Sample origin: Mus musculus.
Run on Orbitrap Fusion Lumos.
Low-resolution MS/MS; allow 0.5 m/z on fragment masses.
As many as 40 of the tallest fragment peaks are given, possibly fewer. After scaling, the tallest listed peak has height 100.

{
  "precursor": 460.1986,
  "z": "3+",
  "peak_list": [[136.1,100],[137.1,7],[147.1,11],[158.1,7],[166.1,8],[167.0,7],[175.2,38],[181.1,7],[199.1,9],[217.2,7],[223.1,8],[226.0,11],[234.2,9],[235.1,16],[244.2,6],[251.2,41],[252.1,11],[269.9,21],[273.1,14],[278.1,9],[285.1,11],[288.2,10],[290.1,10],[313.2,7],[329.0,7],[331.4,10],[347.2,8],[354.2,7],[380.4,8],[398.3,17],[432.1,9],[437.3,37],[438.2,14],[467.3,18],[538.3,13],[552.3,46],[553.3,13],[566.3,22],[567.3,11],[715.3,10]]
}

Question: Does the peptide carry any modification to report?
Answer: Yes, the peptide bears phosphorylation on S4.

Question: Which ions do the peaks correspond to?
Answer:
136.1	imm Y
158.1	y1-NH3
175.2	y1
223.1	a2
234.2	b4-H3PO4++ or b2-NH3
251.2	b2
290.1	y2
398.3	b3
437.3	y3
438.2	y3 iso1
467.3	b4-H3PO4
552.3	y4
553.3	y4 iso1
566.3	b5-H3PO4
715.3	y5

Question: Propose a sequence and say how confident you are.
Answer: LHFS[Phospho]VYDFDR - probable, 95%

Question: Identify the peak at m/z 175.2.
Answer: Ion: y1. m/z: 175.2. Corresponds to the last residue (R), charge 1+.